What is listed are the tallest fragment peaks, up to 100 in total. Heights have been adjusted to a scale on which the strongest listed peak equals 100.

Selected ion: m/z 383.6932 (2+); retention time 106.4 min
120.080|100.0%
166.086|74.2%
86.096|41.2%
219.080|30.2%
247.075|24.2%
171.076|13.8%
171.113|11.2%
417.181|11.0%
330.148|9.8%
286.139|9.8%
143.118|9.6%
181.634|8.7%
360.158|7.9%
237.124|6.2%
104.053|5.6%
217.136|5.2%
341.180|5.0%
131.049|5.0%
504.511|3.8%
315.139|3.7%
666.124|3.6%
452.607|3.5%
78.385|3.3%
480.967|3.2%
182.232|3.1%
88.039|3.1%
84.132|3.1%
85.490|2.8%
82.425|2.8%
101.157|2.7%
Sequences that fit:
1. DMIGIAF	95%
Explained intensity: 78%; Backbone bonds with an ion: 5 of 6; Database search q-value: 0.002; Neutral mass: 765.372 Da; Specificity: one end was not made by the enzyme; Order taken from the database: D1-M2
Peak labels: 166.086 = y1 | 237.124 = y2 | 247.075 = b2 | 360.158 = b3 | 417.181 = b4 | 88.039 = a1 | 219.080 = a2 | 143.118 = IG-28 internal | 171.113 = IG internal | 86.096 = L/I immonium | 104.053 = M immonium | 120.080 = F immonium

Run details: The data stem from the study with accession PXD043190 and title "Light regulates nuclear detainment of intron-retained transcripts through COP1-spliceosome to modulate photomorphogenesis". The sample was prepared from Arabidopsis thaliana. Recorded for this sample: genotype: DCS2 overexpression (YFP tag); treatment: immunoprecipitation bait DCS2 (YFP tag). The protease used was trypsin. Mass spectrometer Orbitrap Fusion, fragmentation HCD.